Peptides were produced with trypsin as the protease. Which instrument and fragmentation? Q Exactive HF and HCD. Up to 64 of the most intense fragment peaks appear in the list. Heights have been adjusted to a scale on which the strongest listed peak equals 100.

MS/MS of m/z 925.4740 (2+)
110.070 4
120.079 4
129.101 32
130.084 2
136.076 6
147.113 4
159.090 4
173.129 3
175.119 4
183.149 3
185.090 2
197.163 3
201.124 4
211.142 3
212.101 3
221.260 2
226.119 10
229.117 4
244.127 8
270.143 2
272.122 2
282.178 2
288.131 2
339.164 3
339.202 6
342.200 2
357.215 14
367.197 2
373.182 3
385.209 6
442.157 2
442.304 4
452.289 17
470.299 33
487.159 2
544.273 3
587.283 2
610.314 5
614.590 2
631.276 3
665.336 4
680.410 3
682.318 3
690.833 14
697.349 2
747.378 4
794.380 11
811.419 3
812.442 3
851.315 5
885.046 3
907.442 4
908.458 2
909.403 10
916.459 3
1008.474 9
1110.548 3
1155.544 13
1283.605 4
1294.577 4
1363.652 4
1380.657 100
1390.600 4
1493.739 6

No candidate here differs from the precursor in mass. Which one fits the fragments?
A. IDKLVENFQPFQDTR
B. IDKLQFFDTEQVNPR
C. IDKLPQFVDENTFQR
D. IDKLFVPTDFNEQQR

Candidate C. b and y ions matched: 10 for A, 9 for B, 15 for C and 9 for D.

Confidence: 99%
Ion assignments:
120.079,immonium F
175.119,y1
183.149,internal LP-CO
201.124,a2
211.142,internal LP
226.119,internal PQ
229.117,b2
244.127,internal DK
339.202,b3-H2O
357.215,b3
442.304,a4
452.289,b4-H2O
470.299,b4
587.283,internal PQFVD
665.336,y5
682.318,y11-NH3(2+)
690.833,y11(2+)
747.378,y12(2+)
794.380,y6
811.419,y13(2+)
909.403,y7
1008.474,y8
1155.544,y9
1283.605,y10
1380.657,y11
1493.739,y12